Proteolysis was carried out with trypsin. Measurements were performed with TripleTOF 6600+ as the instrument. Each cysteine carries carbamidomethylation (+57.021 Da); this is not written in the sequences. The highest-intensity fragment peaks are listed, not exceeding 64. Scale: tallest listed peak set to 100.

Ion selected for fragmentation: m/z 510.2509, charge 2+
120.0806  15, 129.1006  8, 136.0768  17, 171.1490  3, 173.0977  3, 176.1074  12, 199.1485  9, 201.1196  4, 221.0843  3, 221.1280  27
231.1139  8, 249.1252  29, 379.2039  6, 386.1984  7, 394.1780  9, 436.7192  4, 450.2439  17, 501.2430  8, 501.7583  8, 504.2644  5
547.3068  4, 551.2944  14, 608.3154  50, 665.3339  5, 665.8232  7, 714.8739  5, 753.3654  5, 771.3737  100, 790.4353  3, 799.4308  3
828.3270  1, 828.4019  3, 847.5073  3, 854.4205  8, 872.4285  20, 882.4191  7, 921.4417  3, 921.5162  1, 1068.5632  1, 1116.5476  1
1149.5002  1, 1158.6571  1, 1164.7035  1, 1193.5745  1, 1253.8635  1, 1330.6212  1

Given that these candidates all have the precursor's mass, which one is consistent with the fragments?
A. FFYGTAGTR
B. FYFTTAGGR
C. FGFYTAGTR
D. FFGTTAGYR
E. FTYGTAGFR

E, namely FTYGTAGFR. Ion matches (b and y): 2 for A, 2 for B, 2 for C, 2 for D and 9 for E.

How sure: 0.99
Ion assignments: F immonium at 120.08, Y immonium at 136.08, a2 at 221.13, b2-H2O at 231.11, b2 at 249.13, y3 at 379.20, y7^2+ at 386.20, b3-H2O at 394.18, y8^2+ at 436.72, y4 at 450.24, parent-H2O^2+ at 501.24, y5 at 551.29, y6 at 608.32, y7-H2O at 753.37, y7 at 771.37, y8-H2O at 854.42, y8 at 872.43